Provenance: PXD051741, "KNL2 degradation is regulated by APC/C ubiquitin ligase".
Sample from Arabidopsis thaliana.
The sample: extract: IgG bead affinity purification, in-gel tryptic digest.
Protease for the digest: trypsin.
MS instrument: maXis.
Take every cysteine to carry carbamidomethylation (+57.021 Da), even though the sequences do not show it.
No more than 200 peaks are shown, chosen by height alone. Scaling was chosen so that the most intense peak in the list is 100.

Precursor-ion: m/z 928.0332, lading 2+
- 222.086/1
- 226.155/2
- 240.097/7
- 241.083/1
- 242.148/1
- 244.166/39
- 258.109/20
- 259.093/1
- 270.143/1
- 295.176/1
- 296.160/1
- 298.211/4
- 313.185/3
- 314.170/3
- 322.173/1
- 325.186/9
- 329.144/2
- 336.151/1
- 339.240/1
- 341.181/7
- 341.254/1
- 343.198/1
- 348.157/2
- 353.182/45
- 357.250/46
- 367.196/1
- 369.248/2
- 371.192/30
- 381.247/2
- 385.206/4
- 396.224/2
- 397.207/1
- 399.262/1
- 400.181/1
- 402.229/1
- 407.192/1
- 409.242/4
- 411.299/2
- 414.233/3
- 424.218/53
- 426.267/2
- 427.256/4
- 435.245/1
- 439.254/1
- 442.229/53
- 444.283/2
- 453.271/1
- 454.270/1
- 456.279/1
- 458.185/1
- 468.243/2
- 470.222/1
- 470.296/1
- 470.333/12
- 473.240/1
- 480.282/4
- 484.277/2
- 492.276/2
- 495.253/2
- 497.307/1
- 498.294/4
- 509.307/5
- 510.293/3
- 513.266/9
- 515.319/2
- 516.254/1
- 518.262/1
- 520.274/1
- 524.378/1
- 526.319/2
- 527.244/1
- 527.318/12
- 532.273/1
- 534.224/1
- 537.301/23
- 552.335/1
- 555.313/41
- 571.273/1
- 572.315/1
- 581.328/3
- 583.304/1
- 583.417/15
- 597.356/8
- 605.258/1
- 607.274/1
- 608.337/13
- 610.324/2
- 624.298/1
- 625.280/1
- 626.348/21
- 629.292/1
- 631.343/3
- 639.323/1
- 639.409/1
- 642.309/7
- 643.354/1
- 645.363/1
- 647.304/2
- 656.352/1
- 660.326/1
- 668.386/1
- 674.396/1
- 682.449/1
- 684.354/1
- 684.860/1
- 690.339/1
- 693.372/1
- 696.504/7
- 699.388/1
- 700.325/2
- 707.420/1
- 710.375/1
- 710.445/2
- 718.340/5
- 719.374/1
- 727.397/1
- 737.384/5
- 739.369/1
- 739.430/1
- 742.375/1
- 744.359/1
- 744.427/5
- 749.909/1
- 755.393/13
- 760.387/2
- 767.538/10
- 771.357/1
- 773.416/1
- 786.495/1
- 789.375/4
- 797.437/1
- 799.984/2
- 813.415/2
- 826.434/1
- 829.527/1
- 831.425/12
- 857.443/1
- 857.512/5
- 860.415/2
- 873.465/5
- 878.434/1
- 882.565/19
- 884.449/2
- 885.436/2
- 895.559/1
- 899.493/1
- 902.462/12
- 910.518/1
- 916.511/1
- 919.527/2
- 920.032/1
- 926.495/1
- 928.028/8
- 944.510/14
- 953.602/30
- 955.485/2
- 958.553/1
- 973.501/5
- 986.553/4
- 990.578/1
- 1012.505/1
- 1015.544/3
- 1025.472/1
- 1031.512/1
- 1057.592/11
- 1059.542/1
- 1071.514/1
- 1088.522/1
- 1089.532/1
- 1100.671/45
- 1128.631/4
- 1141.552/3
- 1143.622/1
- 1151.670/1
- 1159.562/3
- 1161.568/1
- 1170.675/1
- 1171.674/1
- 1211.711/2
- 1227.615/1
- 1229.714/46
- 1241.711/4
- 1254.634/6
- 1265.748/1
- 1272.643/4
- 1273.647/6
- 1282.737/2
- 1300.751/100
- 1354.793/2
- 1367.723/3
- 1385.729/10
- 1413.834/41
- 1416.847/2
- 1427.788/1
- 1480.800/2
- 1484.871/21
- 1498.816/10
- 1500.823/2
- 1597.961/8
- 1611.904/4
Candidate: EQLAIAEFADALLIIPK 0.99
Mods: none; Formula: C87H143N19O25; Theoretical neutral mass: 1854.0503 Da; Precursor mass error: +0.9 ppm; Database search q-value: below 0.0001; Order taken from the database: E1-Q2, P16-K17
Explained peaks: 226.155 (y2-H2O); 240.097 (b2-H2O); 241.083 (b2-NH3); 242.148 (int(QL)); 244.166 (y2); 258.109 (b2); 296.160 (int(IAE-H2O)); 298.211 (int(LAI)); 313.185 (int(QLA)); 314.170 (int(IAE)); 339.240 (y3-H2O); 343.198 (a3); 348.157 (int(AEF)); 353.182 (b3-H2O); 357.250 (y3); 369.248 (int(LAIA)); 371.192 (b3); 385.206 (int(AIAE)); 411.299 (int(ALLI)); 414.233 (a4); 424.218 (b4-H2O); 442.229 (b4); 470.333 (y4); 527.318 (a5); 537.301 (b5-H2O); 555.313 (b5); 583.417 (y5); 608.337 (b6-H2O); 626.348 (b6); 696.504 (y6); 707.420 (y13++); 727.397 (a7); 737.384 (b7-H2O); 755.393 (b7); 767.538 (y7); 882.565 (y8); 884.449 (b8-H2O); 885.436 (b8-NH3); 902.462 (b8); 919.527 (parent-NH3++); 920.032 (parent-NH3++ 13C); 928.028 (parent++); 953.602 (y9); 955.485 (b9-H2O); 973.501 (b9); 1088.522 (b10); 1089.532 (b10 13C); 1100.671 (y10); 1141.552 (b11-H2O); 1159.562 (b11); 1211.711 (y11-H2O); 1229.714 (y11); 1254.634 (b12-H2O); 1272.643 (b12); 1282.737 (y12-H2O); 1300.751 (y12); 1367.723 (b13-H2O); 1385.729 (b13); 1413.834 (y13); 1480.800 (b14-H2O); 1484.871 (y14); 1498.816 (b14); 1597.961 (y15); 1611.904 (b15)